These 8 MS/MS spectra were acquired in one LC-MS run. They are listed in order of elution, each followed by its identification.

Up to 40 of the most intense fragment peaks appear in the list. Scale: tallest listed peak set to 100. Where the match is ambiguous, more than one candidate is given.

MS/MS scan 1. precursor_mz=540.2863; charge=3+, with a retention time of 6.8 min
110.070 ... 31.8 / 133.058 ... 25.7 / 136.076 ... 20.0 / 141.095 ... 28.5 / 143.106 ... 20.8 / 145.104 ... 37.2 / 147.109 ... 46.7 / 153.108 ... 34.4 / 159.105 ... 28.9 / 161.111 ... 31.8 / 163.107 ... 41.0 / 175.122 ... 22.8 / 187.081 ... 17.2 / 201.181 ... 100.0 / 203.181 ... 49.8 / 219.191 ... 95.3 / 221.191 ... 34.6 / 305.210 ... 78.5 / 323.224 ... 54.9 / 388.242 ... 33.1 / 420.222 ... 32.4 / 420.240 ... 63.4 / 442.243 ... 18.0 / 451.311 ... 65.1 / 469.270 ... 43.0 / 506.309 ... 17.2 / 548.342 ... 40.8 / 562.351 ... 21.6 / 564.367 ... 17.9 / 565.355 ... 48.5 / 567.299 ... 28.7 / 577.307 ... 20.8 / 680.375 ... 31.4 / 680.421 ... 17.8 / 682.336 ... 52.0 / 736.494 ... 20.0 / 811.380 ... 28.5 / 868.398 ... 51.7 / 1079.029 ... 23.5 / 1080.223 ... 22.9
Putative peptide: [iTRAQ8plex]-DFDEGADK[iTRAQ8plex]N, very likely, 90%
Mods: an iTRAQ 8-plex tag on the N-terminus and an iTRAQ 8-plex tag on K8
Calculated mass: 1617.8096 Da
Identified fragments:
cleaved tag	305.210
b1	420.240
b3	682.336
b5	868.398
y2	565.355
y2-NH3	548.342
y3	680.375
b2	567.299
b4	811.380
y1	133.058

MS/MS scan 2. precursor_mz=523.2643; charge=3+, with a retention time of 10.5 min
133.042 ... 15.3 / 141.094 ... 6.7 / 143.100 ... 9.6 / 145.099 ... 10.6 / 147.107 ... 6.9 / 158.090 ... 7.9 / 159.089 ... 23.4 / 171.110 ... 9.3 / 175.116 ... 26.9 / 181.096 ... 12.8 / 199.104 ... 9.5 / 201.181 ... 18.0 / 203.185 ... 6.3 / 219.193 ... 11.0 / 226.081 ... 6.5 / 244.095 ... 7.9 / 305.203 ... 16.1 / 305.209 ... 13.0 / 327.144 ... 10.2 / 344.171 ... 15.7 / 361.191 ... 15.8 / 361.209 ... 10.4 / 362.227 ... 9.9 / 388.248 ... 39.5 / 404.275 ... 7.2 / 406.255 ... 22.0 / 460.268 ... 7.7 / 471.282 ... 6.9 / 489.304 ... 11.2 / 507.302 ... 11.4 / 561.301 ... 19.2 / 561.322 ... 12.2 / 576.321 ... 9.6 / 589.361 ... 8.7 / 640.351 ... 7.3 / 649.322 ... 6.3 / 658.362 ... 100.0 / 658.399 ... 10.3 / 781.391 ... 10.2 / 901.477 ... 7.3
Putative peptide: [iTRAQ8plex]-TTC[Carbamidomethyl]NEPTVWR, near certain, 99%
Mods: an iTRAQ 8-plex tag on the N-terminus and carbamidomethylation on C3
Calculated mass: 1566.7767 Da
Protein match: Uncharacterized protein (Ahy_B05g074348, A0A444YYM3)
Identified fragments:
y5	658.362
y1	175.116
immonium W	159.089
b1	406.255
y2	361.191
y2-NH3	344.171
immonium C(cam)	133.042
cleaved tag	305.209
internal-PT-H2O	181.096
y4	561.322
b2	507.302
b2-H2O	489.304
b4	781.391
internal-PT	199.104
internal-PT-CO	171.110
y1-NH3	158.090
y3	460.268
y5-H2O	640.351
b3-H2O	649.322

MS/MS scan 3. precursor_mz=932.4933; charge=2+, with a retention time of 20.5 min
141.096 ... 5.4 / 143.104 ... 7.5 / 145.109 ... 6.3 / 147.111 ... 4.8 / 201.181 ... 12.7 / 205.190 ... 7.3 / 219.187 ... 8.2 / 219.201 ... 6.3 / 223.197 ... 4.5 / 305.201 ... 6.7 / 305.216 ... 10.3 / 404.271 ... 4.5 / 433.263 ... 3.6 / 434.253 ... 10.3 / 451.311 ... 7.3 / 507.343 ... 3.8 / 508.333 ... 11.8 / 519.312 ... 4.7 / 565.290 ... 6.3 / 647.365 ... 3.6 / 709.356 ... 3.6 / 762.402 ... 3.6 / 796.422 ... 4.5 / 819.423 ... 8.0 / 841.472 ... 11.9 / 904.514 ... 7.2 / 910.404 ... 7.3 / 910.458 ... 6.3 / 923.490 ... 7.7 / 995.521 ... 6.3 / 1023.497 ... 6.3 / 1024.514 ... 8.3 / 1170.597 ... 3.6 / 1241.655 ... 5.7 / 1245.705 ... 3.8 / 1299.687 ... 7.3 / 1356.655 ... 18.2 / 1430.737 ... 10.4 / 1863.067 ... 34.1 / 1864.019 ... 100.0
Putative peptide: [iTRAQ8plex]-EMSGSNIFADGK[iTRAQ8plex], near certain, 99%
Mods: an iTRAQ 8-plex tag on the N-terminus and an iTRAQ 8-plex tag on K12
Calculated mass: 1862.9658 Da
Identified fragments:
b10	1356.655
y5	841.472
y2	508.333
y11	1430.737
b1	434.253
prec-H2O(2+)	923.490
y10	1299.687
y1	451.311
b2	565.290
b7	1023.497
b4	709.356
b8	1170.597

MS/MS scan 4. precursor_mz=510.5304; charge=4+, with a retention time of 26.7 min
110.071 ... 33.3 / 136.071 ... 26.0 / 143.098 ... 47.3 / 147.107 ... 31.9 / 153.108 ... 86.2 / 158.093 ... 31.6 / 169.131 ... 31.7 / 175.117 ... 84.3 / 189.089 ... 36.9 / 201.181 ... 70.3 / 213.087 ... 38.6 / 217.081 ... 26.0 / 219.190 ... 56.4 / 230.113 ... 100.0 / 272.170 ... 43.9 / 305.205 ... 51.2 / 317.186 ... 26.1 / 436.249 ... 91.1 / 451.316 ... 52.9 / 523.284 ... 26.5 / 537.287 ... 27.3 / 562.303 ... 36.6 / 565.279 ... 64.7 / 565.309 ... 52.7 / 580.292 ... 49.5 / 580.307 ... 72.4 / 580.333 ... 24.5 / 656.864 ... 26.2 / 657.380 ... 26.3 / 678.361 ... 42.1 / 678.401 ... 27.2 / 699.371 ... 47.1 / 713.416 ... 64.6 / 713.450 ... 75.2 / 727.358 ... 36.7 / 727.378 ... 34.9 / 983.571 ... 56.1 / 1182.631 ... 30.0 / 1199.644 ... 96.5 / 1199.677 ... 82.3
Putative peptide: [iTRAQ8plex]-MSGFLSENRPVQTLR, near certain, 99%
Mods: an iTRAQ 8-plex tag on the N-terminus
Calculated mass: 2038.0936 Da
Identified fragments:
y10	1199.644
b1	436.249
y1	175.117
b3	580.307
y8	983.571
b3-H2O	562.303
b4	727.378
y1-NH3	158.093
y10-NH3	1182.631
b2	523.284
y11(2+)	656.864

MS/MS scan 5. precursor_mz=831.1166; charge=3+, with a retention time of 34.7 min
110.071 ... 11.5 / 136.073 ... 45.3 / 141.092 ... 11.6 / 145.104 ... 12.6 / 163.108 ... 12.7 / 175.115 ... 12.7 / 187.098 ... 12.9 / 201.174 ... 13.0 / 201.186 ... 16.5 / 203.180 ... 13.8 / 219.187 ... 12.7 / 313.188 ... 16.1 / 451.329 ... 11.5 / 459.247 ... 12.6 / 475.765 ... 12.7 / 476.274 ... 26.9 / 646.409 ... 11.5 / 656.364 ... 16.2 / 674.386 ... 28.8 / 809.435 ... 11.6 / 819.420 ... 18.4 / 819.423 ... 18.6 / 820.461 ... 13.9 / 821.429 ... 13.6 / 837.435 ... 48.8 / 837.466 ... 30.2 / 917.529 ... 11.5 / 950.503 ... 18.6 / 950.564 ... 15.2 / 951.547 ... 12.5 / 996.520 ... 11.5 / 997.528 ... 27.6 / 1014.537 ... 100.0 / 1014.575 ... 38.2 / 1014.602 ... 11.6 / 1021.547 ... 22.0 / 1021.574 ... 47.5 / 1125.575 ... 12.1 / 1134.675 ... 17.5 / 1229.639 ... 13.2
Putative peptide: [iTRAQ8plex]-GGGPTYLAIQSQPPGSVMGTLR, very likely, 90%
Mods: an iTRAQ 8-plex tag on the N-terminus
Calculated mass: 2490.3207 Da
Identified fragments:
y10	1014.537
b6	837.435
b8	1021.574
immonium Y	136.073
b5	674.386
y10-NH3	997.528
b3	476.274
b6-H2O	819.423
b5-H2O	656.364
internal-AIQ	313.188
y12	1229.639
y9(2+)	459.247
y11-NH3	1125.575
y10-H2O	996.520

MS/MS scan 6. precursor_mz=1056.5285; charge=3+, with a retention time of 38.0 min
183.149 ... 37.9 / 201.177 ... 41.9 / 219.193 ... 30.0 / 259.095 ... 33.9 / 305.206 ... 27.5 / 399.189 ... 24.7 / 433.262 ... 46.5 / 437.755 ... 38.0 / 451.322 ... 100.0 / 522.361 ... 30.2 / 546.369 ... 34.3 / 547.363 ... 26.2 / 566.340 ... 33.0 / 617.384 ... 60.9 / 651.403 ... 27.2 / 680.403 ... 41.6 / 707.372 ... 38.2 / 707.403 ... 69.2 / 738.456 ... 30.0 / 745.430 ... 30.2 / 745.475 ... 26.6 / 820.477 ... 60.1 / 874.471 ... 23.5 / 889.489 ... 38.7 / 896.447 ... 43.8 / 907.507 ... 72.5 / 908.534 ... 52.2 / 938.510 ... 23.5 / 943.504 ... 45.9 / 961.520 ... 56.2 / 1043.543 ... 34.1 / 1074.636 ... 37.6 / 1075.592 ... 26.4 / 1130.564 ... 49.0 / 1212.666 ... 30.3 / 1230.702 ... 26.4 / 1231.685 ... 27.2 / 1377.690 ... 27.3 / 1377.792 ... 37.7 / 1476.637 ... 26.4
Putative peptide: [iTRAQ8plex]-QLAQESLSSFPLSDDDSFSENDK[iTRAQ8plex], very likely, 90%
Mods: an iTRAQ 8-plex tag on the N-terminus and an iTRAQ 8-plex tag on K23
Calculated mass: 3166.5404 Da
Identified fragments:
y1	451.322
b3	617.384
b6	961.520
y7	1130.564
b1	433.262
b6-H2O	943.504
y5	896.447
y6	1043.543
y2	566.340
b5	874.471

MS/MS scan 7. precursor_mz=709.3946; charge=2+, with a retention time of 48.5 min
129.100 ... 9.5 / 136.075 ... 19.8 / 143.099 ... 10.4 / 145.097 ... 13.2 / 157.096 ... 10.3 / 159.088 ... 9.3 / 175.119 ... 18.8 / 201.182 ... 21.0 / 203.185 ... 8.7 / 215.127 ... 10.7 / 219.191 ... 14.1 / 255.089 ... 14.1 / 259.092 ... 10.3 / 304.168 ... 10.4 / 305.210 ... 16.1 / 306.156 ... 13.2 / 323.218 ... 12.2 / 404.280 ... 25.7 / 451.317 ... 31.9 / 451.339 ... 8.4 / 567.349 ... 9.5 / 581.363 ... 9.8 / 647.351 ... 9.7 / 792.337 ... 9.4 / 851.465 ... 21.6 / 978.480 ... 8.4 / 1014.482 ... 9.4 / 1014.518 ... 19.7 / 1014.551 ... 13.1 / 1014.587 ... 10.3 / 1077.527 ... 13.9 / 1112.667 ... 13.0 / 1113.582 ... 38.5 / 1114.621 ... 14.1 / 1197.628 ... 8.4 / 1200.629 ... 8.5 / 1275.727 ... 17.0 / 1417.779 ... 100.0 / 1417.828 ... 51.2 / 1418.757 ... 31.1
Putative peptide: [iTRAQ8plex]-VYGFIVEMR, near certain, 99%
Mods: an iTRAQ 8-plex tag on the N-terminus
Calculated mass: 1416.7742 Da
Protein match: Glutathione S-transferase (Ahy_B08g091686, A0A444Y2J0)
Identified fragments:
prec	1417.779
b1	404.280
immonium Y	136.075
y8	1014.518
y1	175.119
cleaved tag	305.210
y2	306.156
y5	647.351
b2	567.349

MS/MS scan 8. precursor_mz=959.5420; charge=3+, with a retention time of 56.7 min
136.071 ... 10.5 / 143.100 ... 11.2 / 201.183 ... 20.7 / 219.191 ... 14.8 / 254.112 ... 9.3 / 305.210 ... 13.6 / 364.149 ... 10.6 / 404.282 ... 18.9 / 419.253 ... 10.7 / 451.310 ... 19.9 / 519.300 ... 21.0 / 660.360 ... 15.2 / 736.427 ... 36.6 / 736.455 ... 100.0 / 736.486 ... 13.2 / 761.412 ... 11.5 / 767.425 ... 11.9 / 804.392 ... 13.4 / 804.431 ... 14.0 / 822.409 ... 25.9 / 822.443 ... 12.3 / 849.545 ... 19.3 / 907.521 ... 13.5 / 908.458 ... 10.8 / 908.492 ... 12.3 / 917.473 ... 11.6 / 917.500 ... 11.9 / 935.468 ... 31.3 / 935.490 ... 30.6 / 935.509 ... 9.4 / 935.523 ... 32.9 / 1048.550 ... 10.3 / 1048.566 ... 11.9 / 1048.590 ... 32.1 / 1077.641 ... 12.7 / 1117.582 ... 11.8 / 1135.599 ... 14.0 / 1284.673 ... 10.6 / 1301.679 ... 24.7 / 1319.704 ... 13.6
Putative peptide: [iTRAQ8plex]-VDTDSIISTTLTFTDIIPSTK[iTRAQ8plex], near certain, 99%
Mods: an iTRAQ 8-plex tag on the N-terminus and an iTRAQ 8-plex tag on K21
Calculated mass: 2875.5891 Da
Identified fragments:
y4	736.455
b7	1048.590
b6	935.490
b5	822.409
b2	519.300
y1	451.310
y5	849.545
b1	404.282
b8	1135.599
b10-H2O	1319.704
cleaved tag	305.210
b5-H2O	804.392
y7	1077.641
b6-H2O	917.500
b8-H2O	1117.582
internal-FTD	364.149

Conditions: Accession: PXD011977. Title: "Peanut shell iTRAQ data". The material is from Arachis hypogaea. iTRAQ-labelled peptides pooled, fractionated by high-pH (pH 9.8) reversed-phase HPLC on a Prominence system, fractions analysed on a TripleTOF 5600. Sample conditions: run type: fraction series; material: shell; extract: high-pH reversed-phase peptide fraction; itraq channels: mixed treatment conditions. The digesting enzyme was trypsin. Instrument = TripleTOF 5600.